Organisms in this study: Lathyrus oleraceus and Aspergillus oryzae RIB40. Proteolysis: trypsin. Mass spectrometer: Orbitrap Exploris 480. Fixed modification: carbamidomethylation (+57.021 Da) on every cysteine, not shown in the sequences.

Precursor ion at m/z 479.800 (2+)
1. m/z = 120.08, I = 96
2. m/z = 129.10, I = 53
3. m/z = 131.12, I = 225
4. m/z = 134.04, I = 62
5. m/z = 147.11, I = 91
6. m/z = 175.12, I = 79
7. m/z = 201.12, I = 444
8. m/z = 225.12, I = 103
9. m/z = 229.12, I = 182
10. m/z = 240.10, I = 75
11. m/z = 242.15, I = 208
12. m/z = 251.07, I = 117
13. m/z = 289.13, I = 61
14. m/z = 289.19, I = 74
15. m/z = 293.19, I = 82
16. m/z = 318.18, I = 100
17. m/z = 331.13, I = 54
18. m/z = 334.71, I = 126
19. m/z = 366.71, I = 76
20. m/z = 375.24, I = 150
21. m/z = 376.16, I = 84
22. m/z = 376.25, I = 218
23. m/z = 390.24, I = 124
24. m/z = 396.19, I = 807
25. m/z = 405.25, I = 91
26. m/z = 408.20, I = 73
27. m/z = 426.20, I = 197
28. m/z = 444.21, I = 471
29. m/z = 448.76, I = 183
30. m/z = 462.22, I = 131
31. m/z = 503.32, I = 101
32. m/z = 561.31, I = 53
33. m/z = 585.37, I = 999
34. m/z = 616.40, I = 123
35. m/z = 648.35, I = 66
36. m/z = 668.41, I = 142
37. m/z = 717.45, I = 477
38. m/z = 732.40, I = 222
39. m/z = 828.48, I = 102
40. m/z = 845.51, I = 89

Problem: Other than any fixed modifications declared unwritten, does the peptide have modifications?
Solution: None.

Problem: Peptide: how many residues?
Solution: Number of residues: 9.

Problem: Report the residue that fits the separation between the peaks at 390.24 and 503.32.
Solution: Spacing 113.08 -> leucine or isoleucine (L/I), residue mass 113.08.

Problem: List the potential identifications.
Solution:
1. LQTLLTAAK (99%)

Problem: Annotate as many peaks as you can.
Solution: y1-H2O at 129.10, y1 at 147.11, y2-NH3 at 201.12, b2-NH3 at 225.12, b2 at 242.15, y3 at 289.19, y4 at 390.24, y5 at 503.32, y6 at 616.40, y7 at 717.45, y8-NH3 at 828.48, y8 at 845.51